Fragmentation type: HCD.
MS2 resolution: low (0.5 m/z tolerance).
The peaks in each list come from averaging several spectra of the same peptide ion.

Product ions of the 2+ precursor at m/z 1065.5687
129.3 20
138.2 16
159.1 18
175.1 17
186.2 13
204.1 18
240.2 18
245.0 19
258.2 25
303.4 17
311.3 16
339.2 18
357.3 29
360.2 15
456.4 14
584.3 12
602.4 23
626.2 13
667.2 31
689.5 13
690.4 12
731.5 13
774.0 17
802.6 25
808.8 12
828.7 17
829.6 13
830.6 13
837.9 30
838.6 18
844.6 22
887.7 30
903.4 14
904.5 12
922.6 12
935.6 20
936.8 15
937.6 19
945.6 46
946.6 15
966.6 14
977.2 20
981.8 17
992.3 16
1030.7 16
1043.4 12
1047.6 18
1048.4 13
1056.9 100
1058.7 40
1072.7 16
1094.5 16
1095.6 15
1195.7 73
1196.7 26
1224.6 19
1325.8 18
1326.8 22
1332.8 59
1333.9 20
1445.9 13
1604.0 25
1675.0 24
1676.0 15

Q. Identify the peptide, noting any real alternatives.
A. EQVVAGTLHHLTLEAVEAGR [confident]

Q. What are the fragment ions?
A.
175.1 → y1
303.4 → y3
602.4 → y6
731.5 → y7
844.6 → y8
945.6 → y9
1058.7 → y10
1195.7 → y11
1332.8 → y12
667.2 → y12^2+
1445.9 → y13
774.0 → y14^2+
1604.0 → y15
802.6 → y15^2+
1675.0 → y16
837.9 → y16^2+
887.7 → y17^2+
258.2 → b2
357.3 → b3
456.4 → b4
584.3 → b6
935.6 → b9
1072.7 → b10
992.3 → y19-18^2+
240.2 → b2-18
339.2 → b3-18
1056.9 → p-18^2+
936.8 → b9 M+1
946.6 → y9 M+1
1196.7 → y11 M+1
1333.9 → y12 M+1
1676.0 → y16 M+1

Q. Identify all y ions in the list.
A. y1, y3, y6, y7, y8, y9, y10, y11, y12, y13, y14, y15, y16 and y17.

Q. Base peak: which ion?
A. m/z: 1056.9 | Ion: p-18^2+ | Description: the whole peptide after loss of water

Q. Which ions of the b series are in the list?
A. b2, b3, b4, b6, b9 and b10.